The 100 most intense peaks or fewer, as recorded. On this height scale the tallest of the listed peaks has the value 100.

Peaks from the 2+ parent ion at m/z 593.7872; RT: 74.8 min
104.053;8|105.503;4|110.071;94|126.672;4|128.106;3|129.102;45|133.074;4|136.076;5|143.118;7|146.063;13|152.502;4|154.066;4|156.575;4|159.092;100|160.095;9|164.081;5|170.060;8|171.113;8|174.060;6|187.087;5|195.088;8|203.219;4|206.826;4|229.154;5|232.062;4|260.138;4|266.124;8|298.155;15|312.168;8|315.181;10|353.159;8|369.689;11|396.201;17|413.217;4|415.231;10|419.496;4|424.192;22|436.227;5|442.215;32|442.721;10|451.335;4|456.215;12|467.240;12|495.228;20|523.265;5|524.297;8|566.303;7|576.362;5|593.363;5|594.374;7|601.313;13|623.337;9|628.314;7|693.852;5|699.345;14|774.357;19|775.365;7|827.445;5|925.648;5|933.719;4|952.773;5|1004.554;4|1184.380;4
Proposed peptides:
1) [Acetyl]-MWKASAGHAVS, probability 0.99
Modifications: acetylation on the N-terminus; Molecular formula: C52H79N15O15S; Theoretical neutral mass: 1185.5601 Da; Bond coverage: 6 of 10; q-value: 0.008; From protein: Src substrate cortactin (CTTN, Q14247); Species: Homo sapiens; Order taken from the database: S5-G7, A9-S11
Fragment assignments:
* 413.217 = y4
* 628.314 = y7 +SAG
* 699.345 = y8 +A
* 827.445 = y9 +K
* 174.060 = b1 +[Acetyl]-M
* 774.357 = b7
* 456.215 = b8^2 +H
* 523.265 = y6-H2O
* 146.063 = a1
* 143.118 = internal AV-CO
* 171.113 = internal AV
* 195.088 = internal GH
* 266.124 = internal AGH
* 315.181 = internal WK
* 353.159 = internal SAGH
* 104.053 = M immonium
* 110.071 = H immonium
* 159.092 = W immonium
* 160.095 = W immonium M+1
* 775.365 = b7 M+1

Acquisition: The sample derives from Homo sapiens. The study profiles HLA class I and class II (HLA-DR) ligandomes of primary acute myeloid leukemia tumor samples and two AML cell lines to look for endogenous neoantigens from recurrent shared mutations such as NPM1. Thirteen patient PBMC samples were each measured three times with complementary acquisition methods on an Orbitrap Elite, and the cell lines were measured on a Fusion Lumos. The peptides were measured without protease digestion. Fragment ions were generated by HCD.